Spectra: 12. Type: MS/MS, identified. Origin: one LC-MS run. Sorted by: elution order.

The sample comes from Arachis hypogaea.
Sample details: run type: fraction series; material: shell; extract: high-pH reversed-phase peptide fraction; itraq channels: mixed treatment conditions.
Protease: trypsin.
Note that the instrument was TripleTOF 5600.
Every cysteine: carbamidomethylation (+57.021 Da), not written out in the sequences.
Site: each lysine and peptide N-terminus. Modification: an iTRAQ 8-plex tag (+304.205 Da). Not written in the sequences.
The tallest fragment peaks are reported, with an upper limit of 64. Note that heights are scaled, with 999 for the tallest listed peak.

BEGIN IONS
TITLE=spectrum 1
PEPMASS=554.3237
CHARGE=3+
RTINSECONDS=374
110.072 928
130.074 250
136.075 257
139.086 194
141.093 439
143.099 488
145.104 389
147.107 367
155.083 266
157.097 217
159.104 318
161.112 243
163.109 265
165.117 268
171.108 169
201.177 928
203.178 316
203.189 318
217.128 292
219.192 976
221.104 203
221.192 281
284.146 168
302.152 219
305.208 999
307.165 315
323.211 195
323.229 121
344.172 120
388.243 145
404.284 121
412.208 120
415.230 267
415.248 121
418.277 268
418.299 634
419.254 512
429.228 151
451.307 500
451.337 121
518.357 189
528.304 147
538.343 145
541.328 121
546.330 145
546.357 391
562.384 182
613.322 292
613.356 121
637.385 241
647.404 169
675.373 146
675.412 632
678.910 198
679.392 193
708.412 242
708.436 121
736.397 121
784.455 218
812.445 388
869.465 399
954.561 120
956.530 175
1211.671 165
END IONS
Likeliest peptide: LQEHGLNKN
Match confidence: confident
Share of listed intensity explained: 26%
Peak identities: 679.392 (y3+) | 418.299 (b1+) | 546.357 (b2+) | 812.445 (b4+) | 869.465 (b5+) | 613.322 (y8-H2O++) | 518.357 (a2+) | 647.404 (a3+) | 784.455 (a4+) | 110.072 (imm(H)) | 305.208 (whole tag)

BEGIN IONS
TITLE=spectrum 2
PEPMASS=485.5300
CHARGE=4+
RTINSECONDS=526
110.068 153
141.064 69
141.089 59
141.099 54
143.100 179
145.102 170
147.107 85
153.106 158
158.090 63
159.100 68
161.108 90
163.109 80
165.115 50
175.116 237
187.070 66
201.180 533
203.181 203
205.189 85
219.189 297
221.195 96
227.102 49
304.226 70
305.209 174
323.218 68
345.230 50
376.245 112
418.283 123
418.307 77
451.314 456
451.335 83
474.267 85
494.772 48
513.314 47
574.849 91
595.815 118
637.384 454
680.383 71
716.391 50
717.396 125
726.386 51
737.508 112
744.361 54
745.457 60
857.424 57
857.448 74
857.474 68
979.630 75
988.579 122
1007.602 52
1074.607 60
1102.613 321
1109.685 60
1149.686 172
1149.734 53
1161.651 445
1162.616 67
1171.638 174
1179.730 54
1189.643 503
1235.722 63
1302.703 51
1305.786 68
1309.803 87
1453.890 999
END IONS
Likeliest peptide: LSTRPENSLGEK
Match confidence: confident
Share of listed intensity explained: 29%
Peak identities: 451.314 (y1+) | 637.384 (y3+) | 988.579 (b6+) | 1102.613 (b7+) | 1189.643 (b8+) | 680.383 (b10++) | 745.457 (b4-NH3+) | 1171.638 (b8-H2O+) | 1161.651 (a8+)

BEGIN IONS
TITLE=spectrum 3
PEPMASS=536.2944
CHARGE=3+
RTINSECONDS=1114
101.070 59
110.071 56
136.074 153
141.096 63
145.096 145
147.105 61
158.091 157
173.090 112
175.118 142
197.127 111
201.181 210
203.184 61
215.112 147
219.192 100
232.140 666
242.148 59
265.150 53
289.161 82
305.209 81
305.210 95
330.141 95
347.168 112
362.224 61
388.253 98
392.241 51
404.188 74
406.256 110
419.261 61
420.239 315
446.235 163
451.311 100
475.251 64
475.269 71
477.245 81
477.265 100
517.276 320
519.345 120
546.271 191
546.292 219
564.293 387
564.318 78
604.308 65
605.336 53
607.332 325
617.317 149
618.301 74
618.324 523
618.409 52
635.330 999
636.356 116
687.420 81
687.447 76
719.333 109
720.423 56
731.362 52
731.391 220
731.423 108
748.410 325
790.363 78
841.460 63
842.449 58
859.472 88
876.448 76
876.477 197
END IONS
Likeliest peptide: DGSALQLTAVDGR
Match confidence: confident
Share of listed intensity explained: 67%
Peak identities: 175.118 (y1+) | 232.140 (y2+) | 347.168 (y3+) | 446.235 (y4+) | 517.276 (y5+) | 618.324 (y6+) | 731.391 (y7+) | 859.472 (y8+) | 420.239 (b1+) | 477.265 (b2+) | 564.293 (b3+) | 635.330 (b4+) | 748.410 (b5+) | 876.477 (b6+) | 158.091 (y1-NH3+) | 215.112 (y2-NH3+) | 330.141 (y3-NH3+) | 841.460 (y8-H2O+) | 842.449 (y8-NH3+) | 546.292 (b3-H2O+) | 617.317 (b4-H2O+) | 392.241 (a1+) | 607.332 (a4+) | 720.423 (a5+) | 145.096 (internal TA-CO) | 173.090 (internal TA) | 242.148 (internal LQ) | 101.070 (imm(Q)) | 305.210 (whole tag)

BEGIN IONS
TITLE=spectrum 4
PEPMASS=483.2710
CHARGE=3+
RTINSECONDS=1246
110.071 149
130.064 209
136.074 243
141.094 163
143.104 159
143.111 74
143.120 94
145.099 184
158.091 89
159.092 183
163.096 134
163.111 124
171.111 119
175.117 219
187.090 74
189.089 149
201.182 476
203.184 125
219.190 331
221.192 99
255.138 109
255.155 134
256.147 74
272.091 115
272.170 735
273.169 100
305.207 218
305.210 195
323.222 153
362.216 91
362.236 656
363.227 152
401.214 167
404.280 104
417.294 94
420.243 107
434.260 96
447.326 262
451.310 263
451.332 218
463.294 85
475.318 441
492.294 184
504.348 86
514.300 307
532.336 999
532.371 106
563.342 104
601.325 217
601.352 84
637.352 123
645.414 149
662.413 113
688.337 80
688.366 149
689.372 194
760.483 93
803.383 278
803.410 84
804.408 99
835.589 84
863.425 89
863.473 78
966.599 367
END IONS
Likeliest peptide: GLGLDSSLEPR
Match confidence: confident
Share of listed intensity explained: 41%
Peak identities: 175.117 (y1+) | 272.170 (y2+) | 401.214 (y3+) | 514.300 (y4+) | 601.325 (y5+) | 688.366 (y6+) | 803.383 (y7+) | 362.236 (b1+) | 475.318 (b2+) | 532.336 (b3+) | 645.414 (b4+) | 158.091 (y1-NH3+) | 447.326 (a2+) | 504.348 (a3+) | 305.210 (whole tag)

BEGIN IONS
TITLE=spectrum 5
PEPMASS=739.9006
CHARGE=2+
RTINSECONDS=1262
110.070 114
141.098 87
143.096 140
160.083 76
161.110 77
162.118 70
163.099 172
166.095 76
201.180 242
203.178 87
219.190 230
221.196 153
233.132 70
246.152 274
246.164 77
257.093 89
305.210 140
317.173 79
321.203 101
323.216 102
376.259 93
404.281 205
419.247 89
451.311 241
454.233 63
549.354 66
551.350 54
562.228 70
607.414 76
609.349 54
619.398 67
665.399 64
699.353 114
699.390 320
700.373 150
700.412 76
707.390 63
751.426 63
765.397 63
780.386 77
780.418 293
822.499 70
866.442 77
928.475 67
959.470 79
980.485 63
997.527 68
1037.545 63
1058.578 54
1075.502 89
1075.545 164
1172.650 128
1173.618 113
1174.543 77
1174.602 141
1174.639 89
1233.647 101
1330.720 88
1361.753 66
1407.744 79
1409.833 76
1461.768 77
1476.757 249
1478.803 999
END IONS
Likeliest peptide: VFNDPQLDAR
Match confidence: confident
Share of listed intensity explained: 18%
Peak identities: 246.152 (y2+) | 699.390 (y6+) | 1075.502 (y9+) | 404.281 (b1+) | 551.350 (b2+) | 665.399 (b3+) | 780.418 (b4+) | 1233.647 (b8+)

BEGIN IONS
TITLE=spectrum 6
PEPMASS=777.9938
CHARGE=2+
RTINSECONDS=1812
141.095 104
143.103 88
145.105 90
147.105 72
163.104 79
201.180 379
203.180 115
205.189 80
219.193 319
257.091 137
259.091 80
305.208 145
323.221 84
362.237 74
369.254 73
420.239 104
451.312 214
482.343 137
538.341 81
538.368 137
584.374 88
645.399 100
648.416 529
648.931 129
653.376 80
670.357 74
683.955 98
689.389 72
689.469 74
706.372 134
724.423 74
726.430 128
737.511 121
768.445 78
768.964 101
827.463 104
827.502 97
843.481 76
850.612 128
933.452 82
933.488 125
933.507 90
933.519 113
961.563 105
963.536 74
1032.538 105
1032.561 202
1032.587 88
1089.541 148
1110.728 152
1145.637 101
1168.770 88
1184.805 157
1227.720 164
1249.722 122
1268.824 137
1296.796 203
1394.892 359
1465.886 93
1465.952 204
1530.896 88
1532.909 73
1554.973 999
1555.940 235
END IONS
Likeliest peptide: KLLFGQVAA
Match confidence: confident
Share of listed intensity explained: 27%
Peak identities: 737.511 (b1+) | 850.612 (b2+) | 1110.728 (b4+) | 648.416 (b6++) | 1394.892 (b7+) | 1465.952 (b8+) | 1554.973 (prec+)

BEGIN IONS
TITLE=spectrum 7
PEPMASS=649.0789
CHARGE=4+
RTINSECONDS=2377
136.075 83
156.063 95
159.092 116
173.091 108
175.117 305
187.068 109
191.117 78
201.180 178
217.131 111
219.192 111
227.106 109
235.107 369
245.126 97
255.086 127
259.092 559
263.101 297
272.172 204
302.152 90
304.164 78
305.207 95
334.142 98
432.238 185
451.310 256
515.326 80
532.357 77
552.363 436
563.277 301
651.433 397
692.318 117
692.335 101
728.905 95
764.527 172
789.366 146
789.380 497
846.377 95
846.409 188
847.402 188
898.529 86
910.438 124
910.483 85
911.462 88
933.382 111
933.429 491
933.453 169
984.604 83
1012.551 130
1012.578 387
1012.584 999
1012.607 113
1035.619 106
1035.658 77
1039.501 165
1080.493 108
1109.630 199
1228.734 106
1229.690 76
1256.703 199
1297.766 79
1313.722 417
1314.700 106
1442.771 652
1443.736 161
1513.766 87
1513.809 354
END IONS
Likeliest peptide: ARPPTANPFGEAFSGPEMWAR
Match confidence: confident
Share of listed intensity explained: 41%
Peak identities: 175.117 (y1+) | 432.238 (y3+) | 563.277 (y4+) | 692.318 (y5+) | 789.366 (y6+) | 846.377 (y7+) | 933.429 (y8+) | 1080.493 (y9+) | 532.357 (b2+) | 898.529 (b6+) | 1012.584 (b7+) | 1109.630 (b8+) | 1256.703 (b9+) | 1313.722 (b10+) | 1442.771 (b11+) | 1513.809 (b12+) | 515.326 (b2-NH3+) | 302.152 (internal PFG) | 334.142 (internal FGE) | 159.092 (imm(W))

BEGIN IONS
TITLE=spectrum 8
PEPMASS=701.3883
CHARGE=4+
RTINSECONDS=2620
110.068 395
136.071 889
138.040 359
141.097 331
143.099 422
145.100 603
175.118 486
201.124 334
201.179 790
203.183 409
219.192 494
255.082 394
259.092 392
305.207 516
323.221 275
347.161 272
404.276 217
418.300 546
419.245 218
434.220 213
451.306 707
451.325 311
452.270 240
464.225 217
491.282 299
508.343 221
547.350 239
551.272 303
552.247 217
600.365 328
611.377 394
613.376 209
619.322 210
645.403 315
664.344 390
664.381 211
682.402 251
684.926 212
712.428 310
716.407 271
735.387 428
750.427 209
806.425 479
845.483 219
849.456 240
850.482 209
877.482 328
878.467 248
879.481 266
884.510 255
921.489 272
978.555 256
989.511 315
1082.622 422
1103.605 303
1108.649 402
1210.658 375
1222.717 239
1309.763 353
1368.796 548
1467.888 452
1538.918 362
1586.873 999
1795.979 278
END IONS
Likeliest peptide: EKTDQVYNIPSLAALSSAMR
Match confidence: probable
Share of listed intensity explained: 21%
Peak identities: 175.118 (y1+) | 464.225 (y4+) | 551.272 (y5+) | 664.344 (y6+) | 735.387 (y7+) | 806.425 (y8+) | 1103.605 (y11+) | 1082.622 (b4+) | 1309.763 (b6+) | 1586.873 (b8+) | 850.482 (b9++) | 989.511 (y10-NH3+)

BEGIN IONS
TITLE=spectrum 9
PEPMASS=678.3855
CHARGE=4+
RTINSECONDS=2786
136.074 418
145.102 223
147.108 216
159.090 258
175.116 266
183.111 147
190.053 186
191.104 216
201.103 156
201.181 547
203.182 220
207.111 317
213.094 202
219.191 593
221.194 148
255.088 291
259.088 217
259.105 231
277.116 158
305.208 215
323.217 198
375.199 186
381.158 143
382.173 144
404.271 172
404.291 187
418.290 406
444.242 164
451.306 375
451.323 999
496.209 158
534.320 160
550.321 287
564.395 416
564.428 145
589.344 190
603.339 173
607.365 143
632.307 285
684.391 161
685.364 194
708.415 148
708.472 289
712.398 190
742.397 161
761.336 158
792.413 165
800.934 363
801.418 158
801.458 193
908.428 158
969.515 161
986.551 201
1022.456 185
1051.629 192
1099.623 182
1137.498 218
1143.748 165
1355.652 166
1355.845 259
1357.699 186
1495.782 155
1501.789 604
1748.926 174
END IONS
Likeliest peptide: REEAPVINSSNVFAALGSLK
Match confidence: probable
Share of listed intensity explained: 27%
Peak identities: 451.323 (y1+) | 564.395 (y2+) | 444.242 (b5++) | 986.551 (b6+) | 1099.623 (b7+) | 550.321 (b7++) | 1501.789 (b11+) | 800.934 (b12++) | 969.515 (b6-NH3+) | 685.364 (b10-H2O++) | 742.397 (b11-H2O++) | 792.413 (b12-NH3++) | 305.208 (whole tag)

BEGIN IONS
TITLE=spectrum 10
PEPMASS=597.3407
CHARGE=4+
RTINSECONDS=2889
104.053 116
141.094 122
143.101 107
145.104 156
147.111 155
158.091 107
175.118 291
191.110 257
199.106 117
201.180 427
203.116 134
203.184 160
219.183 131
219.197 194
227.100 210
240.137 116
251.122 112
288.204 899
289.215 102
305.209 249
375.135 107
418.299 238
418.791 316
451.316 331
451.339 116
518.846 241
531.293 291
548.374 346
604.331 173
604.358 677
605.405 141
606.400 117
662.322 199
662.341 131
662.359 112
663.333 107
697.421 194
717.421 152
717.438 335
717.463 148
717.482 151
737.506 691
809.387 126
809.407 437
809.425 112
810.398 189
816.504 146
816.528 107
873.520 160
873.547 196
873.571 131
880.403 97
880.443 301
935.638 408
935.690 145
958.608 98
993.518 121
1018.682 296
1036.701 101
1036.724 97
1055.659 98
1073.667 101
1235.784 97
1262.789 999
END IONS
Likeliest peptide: KVVTPEMLAFMQDLR
Match confidence: confident
Share of listed intensity explained: 46%
Peak identities: 175.118 (y1+) | 288.204 (y2+) | 531.293 (y4+) | 662.322 (y5+) | 809.407 (y6+) | 880.443 (y7+) | 993.518 (y8+) | 737.506 (b1+) | 418.791 (b2++) | 935.638 (b3+) | 1036.701 (b4+) | 518.846 (b4++) | 1262.789 (b6+) | 697.421 (b7++) | 158.091 (y1-NH3+) | 1018.682 (b4-H2O+) | 199.106 (internal TP) | 227.100 (internal PE) | 375.135 (internal MQD) | 104.053 (imm(M))

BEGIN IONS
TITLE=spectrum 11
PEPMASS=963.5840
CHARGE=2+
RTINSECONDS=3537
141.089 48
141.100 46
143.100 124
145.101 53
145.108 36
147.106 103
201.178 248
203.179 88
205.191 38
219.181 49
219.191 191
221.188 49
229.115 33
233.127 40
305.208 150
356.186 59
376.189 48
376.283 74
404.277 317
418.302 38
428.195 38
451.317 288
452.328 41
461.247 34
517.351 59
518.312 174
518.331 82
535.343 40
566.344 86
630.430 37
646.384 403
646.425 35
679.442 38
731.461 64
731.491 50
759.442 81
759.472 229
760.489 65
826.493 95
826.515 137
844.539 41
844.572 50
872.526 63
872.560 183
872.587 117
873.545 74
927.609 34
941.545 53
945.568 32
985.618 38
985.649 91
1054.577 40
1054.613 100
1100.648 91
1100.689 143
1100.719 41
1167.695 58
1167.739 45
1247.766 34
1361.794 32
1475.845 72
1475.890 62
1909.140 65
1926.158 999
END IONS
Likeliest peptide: VNQLIIDFLDK
Match confidence: confident
Share of listed intensity explained: 50%
Peak identities: 451.317 (y1+) | 566.344 (y2+) | 679.442 (y3+) | 826.493 (y4+) | 1054.613 (y6+) | 1167.695 (y7+) | 404.277 (b1+) | 518.331 (b2+) | 646.384 (b3+) | 759.472 (b4+) | 872.560 (b5+) | 985.649 (b6+) | 1100.648 (b7+) | 1475.845 (b10+) | 376.283 (a1+) | 1926.158 (prec+) | 376.189 (internal IDF)

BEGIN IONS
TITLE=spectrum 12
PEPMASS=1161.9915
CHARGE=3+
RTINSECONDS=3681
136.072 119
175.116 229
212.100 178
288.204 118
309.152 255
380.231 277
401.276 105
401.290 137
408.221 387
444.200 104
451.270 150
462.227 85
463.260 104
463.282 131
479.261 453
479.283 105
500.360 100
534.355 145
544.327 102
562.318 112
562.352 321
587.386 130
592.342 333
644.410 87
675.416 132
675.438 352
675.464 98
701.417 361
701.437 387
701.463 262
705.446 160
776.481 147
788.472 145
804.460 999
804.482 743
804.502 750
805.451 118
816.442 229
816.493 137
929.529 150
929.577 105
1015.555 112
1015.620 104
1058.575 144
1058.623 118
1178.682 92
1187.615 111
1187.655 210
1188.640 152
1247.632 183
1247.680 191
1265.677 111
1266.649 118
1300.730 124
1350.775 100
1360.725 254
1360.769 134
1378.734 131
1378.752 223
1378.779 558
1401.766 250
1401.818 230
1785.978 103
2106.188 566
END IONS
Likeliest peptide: GTVLEPNYSLPPNVALLTLEELDGGSVLLR
Match confidence: confident
Share of listed intensity explained: 44%
Peak identities: 175.116 (y1+) | 288.204 (y2+) | 401.290 (y3+) | 500.360 (y4+) | 587.386 (y5+) | 644.410 (y6+) | 701.437 (y7+) | 816.442 (y8+) | 929.529 (y9+) | 1058.575 (y10+) | 1187.615 (y11+) | 1300.730 (y12+) | 1401.766 (y13+) | 2106.188 (y20+) | 463.282 (b2+) | 562.352 (b3+) | 675.438 (b4+) | 804.482 (b5+) | 1015.555 (b7+) | 1265.677 (b9+) | 1378.752 (b10+) | 1785.978 (b14+) | 805.451 (y15-H2O++) | 1247.680 (b9-H2O+) | 1360.725 (b10-H2O+) | 534.355 (a3+) | 776.481 (a5+) | 479.261 (internal PPNVA)